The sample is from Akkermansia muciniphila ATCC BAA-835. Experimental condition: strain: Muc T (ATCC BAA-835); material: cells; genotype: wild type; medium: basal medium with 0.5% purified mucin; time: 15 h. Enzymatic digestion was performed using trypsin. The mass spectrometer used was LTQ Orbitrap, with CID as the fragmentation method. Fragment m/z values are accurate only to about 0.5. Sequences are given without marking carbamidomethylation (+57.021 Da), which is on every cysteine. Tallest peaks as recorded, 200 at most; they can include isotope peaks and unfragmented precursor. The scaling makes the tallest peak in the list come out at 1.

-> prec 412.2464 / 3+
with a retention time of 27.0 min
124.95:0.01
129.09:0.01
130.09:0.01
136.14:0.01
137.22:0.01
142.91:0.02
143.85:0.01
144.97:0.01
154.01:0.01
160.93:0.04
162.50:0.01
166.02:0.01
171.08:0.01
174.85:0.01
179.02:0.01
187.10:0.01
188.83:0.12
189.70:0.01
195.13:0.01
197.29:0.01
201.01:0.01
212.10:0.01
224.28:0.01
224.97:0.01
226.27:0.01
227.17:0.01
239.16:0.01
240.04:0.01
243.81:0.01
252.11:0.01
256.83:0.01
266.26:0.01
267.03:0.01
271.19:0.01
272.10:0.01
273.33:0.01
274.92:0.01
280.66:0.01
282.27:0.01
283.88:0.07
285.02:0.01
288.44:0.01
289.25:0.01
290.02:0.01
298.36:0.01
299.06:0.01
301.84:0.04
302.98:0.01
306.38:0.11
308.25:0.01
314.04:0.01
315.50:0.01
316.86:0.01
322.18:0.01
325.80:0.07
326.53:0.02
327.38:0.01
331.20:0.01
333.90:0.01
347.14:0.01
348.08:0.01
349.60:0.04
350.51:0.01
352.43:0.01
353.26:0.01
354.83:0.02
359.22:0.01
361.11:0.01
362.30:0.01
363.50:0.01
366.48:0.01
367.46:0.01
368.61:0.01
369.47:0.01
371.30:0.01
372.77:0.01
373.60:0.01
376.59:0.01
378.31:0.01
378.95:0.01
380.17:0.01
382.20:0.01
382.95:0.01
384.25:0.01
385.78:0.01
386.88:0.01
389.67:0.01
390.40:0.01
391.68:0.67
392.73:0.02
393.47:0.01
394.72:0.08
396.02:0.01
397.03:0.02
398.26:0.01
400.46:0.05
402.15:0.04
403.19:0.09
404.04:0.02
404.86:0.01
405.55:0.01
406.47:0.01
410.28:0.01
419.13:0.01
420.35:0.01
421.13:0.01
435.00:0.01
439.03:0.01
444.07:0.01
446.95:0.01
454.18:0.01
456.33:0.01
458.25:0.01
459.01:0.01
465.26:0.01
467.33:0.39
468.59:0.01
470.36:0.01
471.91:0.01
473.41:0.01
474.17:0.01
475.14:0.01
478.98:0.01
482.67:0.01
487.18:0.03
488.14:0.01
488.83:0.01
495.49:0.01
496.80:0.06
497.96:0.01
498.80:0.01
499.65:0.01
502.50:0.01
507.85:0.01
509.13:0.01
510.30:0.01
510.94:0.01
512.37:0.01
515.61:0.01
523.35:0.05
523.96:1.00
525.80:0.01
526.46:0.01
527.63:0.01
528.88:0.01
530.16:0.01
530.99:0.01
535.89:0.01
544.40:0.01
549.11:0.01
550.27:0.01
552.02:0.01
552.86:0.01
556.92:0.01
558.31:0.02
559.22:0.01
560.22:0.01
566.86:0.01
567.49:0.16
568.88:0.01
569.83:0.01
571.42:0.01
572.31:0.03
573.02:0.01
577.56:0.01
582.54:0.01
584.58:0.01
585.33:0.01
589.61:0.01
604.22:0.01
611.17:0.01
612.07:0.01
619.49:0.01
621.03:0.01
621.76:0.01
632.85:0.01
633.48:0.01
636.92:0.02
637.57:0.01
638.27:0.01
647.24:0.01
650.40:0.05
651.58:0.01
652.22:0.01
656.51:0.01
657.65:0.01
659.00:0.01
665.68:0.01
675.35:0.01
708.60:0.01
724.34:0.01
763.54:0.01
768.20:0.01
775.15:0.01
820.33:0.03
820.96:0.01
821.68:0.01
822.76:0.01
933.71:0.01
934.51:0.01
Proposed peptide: TSLLGIYSKPR
Match confidence: secure
Mods: none; Formula: C56H95N15O16; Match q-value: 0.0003; Source protein: beta-galactosidase (Amuc_0824, B2UQC2); Residues: 355-365; Protein's organism: Akkermansia muciniphila
Fragment assignments:
| m/z | ion |
|---|---|
| 523.96 | y9++ |
| 467.33 | y8++ |
| 567.49 | y10++ |
| 188.83 | b2+ |
| 325.80 | y5++ |
| 650.40 | y5+ |
| 349.60 | y9+++ |
| 160.93 | a2+ |
| 820.33 | y7+ |
| 487.18 | y4+ |
| 558.31 | y10-H2O++ |
| 651.58 | y5+ isotope |
| 488.14 | y4+ isotope |